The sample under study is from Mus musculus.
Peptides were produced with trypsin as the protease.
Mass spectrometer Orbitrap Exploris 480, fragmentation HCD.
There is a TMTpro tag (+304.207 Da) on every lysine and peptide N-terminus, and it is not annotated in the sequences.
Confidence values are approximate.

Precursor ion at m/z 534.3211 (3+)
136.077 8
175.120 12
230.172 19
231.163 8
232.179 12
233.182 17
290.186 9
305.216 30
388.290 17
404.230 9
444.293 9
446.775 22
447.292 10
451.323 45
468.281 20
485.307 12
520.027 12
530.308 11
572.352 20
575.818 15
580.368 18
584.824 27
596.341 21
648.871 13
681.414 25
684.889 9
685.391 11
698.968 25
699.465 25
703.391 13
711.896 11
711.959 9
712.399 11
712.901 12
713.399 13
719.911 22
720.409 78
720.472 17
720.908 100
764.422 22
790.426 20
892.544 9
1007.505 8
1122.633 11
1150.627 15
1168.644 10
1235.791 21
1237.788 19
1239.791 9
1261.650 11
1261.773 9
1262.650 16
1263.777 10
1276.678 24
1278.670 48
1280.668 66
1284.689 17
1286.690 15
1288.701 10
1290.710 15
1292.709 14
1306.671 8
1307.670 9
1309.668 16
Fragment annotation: b1++ 231.16, intact tag 305.22, b4++ 404.23, y1 451.32, b2-NH3 572.35, b7++ 575.82, y2 580.37, y3 681.41, b3-NH3 703.39, b4-NH3 790.43, y7-H2O 1122.63, b7 1150.63
Sequences that fit:
  RQMSLTEK (99%)
Monoisotopic mass: 1599.9264 Da; Backbone bonds with an ion: 5 of 7; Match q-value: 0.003; Source protein: Disabled homolog 2-interacting protein (Dab2ip, Q3UHC7); Species: Mus musculus; Residues whose order the peaks leave open: Q2-S4